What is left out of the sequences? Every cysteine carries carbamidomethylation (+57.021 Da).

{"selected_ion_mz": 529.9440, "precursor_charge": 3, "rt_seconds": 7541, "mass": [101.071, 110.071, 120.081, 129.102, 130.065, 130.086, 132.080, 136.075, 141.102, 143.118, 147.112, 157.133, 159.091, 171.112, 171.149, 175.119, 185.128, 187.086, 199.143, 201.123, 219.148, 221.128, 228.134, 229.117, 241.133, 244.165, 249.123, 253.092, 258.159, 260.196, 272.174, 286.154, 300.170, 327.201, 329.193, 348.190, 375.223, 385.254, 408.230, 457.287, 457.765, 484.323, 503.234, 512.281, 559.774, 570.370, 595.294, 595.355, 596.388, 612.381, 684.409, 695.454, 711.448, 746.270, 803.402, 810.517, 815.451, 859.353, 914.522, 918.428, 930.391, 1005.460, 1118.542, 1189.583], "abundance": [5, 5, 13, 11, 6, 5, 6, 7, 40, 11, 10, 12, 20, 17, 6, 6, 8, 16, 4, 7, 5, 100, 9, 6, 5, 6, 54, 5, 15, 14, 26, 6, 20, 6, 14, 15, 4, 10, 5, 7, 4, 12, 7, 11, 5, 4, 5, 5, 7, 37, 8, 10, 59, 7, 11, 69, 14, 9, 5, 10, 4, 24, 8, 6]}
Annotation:
272.174 → a2
1005.460 → y8
300.170 → b2
159.091 → imm W
260.196 → y2
512.281 → y4
129.102 → y1-H2O
803.402 → y6
147.112 → y1
918.428 → y7
1118.542 → y9
136.075 → imm Y
503.234 → y8++
1189.583 → y10
101.071 → imm Q
110.071 → imm H
559.774 → y9++
595.294 → y10++
130.086 → y1-NH3
375.223 → y3
Ranking:
#1 LWVALSDYQHDLK	very high
Theoretical neutral mass: 1586.8093 Da
Explained intensity: 24%
Observed mass: 1586.810 Da
Further peaks fit a co-eluting peptide: TFVVQVLRP/2 at m/z 529.82, with b2 249.123, b3 348.190, y3 385.254, y4 484.323, y5 612.381, y6 711.448, y7 810.517

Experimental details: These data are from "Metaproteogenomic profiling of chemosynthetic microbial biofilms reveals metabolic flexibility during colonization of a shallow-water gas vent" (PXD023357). Sample conditions: organism: microbial mat metagenome (Epsilon- and Gammaproteobacteria); material: filamentous microbial biofilm; setting: shallow-water marine gas vent, about 3 m depth; extract: total protein, Laemmli buffer and urea, in-gel trypsin digest; method: label-free nanoLC-MS/MS, C18, Q Exactive HF, data-dependent acquisition. Protease used: trypsin.